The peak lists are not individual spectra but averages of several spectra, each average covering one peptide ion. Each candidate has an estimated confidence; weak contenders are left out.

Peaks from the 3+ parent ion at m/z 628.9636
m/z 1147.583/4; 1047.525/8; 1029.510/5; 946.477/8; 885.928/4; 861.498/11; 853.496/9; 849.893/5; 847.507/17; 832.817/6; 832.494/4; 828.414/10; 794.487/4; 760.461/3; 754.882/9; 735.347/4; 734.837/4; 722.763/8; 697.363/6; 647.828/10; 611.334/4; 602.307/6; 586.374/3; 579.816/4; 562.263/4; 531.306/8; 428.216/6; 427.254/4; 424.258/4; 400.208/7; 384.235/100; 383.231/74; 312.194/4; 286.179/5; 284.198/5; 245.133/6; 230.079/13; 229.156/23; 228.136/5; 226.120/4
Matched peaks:
- y(9)+, 1147.583
- y(10)++, 647.828
- y(11)++, 697.363
- y(12)++, 754.882
- y(13)++, 828.414
- y(14)++, 885.928
- b(2)+, 230.079
Plausible peptides: {"NDFDVFAELSERWEK": 0.90}
Modifications: none
Molecular formula: C85H121N21O28
Matched intensity: 13%
Cleavages seen: 6 of 14
Protein match: Biotin sulfoxide reductase (bisC, P20099)
Residues: 506-520

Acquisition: Taxon: Escherichia coli. Spectra were acquired by HCD fragmentation.